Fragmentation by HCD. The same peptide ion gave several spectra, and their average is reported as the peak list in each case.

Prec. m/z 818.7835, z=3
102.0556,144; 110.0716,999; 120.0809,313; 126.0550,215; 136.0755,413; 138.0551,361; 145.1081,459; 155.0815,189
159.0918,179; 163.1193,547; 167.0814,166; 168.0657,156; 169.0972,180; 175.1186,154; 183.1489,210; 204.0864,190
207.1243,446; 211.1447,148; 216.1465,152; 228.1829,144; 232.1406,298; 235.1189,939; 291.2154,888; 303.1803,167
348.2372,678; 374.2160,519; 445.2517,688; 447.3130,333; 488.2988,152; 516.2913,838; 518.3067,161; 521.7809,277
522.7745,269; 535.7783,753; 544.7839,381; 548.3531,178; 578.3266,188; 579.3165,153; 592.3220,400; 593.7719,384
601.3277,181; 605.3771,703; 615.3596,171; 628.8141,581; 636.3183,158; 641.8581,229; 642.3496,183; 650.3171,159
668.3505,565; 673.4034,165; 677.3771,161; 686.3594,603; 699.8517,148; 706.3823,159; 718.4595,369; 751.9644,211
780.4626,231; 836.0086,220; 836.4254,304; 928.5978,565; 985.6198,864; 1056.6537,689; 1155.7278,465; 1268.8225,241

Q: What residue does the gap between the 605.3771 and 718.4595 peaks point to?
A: The peaks are 113.0824 apart, matching leucine or isoleucine (L/I) with residue mass 113.0841.

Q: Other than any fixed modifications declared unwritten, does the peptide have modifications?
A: Yes, namely an iTRAQ 4-plex tag on the N-terminus, phosphorylation on S7 and an iTRAQ 4-plex tag on K23.

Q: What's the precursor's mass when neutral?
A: The value is 2453.329 Da, the product of (m/z − 1.00728) and 3.

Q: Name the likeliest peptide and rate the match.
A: [+144.1021]-SAAAATS[+79.9663]PAPHLVAGPLLGTVGK[+144.1021]
Estimated confidence: probable
Other contenders: [+144.1021]-SAAAAT[+79.9663]SPAPHLVAGPLLGTVGK[+144.1021] - unlikely
These differ only in where the modification sits.

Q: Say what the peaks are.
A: 110.0716 is imm(H), 145.1081 is intact tag, 155.0815 is internal-GP, 169.0972 is internal-PA, 183.1489 is internal-PL-CO, 207.1243 is internal-PH-CO, 211.1447 is internal-PL, 232.1406 is b1, 235.1189 is internal-PH, 291.2154 is y1, 303.1803 is b2, 348.2372 is y2, 374.2160 is b3, 445.2517 is b4, 488.2988 is a5, 516.2913 is b5, 518.3067 is internal-PHLVA, 544.7839 is b11-H3PO4++, 548.3531 is y4, 593.7719 is b11++, 601.3277 is b12-H3PO4++, 605.3771 is y5, 615.3596 is internal-PAPHLV, 650.3171 is b12++, 686.3594 is b7-H3PO4, 699.8517 is b13++, 718.4595 is y6, 751.9644 is y14++, 836.0086 is y16++, 928.5978 is y8, 985.6198 is y9, 1056.6537 is y10, 1155.7278 is y11, 1268.8225 is y12

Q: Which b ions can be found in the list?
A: b1, b2, b3, b4, b5, b11, b12 and b13.

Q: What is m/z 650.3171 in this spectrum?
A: That's b12++ at m/z 650.3171, in other words the first 12 residues (SAAAATSPAPHL), charge 2+.